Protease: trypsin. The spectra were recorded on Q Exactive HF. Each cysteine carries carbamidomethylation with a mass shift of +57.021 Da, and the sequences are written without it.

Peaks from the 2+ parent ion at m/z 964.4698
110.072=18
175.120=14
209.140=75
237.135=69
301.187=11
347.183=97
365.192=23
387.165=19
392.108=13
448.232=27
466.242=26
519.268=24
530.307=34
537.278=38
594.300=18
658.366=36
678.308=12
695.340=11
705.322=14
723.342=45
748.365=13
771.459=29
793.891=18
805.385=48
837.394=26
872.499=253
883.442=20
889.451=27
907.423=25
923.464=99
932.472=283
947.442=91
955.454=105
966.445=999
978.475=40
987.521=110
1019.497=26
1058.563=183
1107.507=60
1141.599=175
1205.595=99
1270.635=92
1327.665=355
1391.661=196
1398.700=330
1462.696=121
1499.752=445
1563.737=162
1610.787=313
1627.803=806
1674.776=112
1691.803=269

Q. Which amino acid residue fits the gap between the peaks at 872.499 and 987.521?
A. Delta = 115.022; match: aspartate (D) (residue mass 115.027).

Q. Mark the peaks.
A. 175.120 y1 | 530.307 y4 | 658.366 y5 | 872.499 y7 | 987.521 y8 | 1058.563 y9 | 1205.595 y10 | 1391.661 y12 | 1462.696 y13 | 1563.737 y14 | 1691.803 y15 | 237.135 b2 | 365.192 b3 | 466.242 b4 | 537.278 b5 | 594.300 b6 | 723.342 b7 | 1141.599 y10-CH4SO | 1270.635 y11-CH4SO | 1327.665 y12-CH4SO | 1398.700 y13-CH4SO | 1499.752 y14-CH4SO | 1627.803 y15-CH4SO | 1674.776 y15-NH3 | 837.394 y15-H2O++ | 347.183 b3-H2O | 448.232 b4-H2O | 519.268 b5-H2O | 209.140 a2 | 932.472 parent-CH4SO++ | 955.454 parent-H2O++ | 110.072 Imm-H

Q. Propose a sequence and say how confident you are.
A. HVQTAGEM(ox)ADTLQNQLR (99%)

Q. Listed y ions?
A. y1, y4, y5, y7, y8, y9, y10, y12, y13, y14 and y15.

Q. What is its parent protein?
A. Emp24/gp25L/p24 family protein (BN1205_094830, B6KAE3, Toxoplasma gondii), residues 526 to 542.